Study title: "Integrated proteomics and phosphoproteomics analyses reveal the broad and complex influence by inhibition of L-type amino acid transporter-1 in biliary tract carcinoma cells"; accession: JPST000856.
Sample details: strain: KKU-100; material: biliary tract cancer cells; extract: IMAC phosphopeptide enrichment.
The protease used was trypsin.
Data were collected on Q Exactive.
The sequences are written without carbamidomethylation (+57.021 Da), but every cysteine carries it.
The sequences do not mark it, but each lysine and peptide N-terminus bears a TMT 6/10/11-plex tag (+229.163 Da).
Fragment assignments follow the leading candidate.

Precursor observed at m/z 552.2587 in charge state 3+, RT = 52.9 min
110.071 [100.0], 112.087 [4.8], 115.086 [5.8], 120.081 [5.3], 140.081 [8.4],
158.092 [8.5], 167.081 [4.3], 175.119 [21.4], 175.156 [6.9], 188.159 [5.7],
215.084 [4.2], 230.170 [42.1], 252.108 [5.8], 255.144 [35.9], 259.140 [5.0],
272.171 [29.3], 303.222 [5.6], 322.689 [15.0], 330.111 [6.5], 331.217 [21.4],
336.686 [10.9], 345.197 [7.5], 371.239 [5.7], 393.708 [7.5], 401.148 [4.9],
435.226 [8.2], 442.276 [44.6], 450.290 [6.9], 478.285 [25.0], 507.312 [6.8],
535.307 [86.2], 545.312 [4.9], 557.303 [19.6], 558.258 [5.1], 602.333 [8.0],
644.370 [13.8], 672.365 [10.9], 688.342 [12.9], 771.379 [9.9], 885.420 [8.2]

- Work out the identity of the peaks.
  175.119: y(1) +R | 272.171: y(2) +P | 371.239: y(3) +V | 442.276: y(4) +A | 557.303: y(5) +D | 688.342: y(6) +M | 331.217: b(1) +T | 478.285: b(2) +F | 535.307: b(3) +G | 672.365: b(4) +H | 336.686: b(4)^2+ | 393.708: b(5)^2+ +N | 158.092: y(1)-NH3 | 255.144: y(2)-NH3 | 771.379: y(7)-H3PO4 | 885.420: y(8)-H3PO4 | 435.226: b(6)-H3PO4^2+ | 558.258: b(8)-H3PO4^2+ | 303.222: a(1) | 450.290: a(2) | 507.312: a(3) | 644.370: a(4) | 252.108: int. HN | 110.071: Imm-H | 112.087: Imm-R-NH3 | 120.081: Imm-F | 230.170: whole tag

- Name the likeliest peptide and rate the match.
  TFGHNT(ph)MDAVPR
ID confidence: 0.99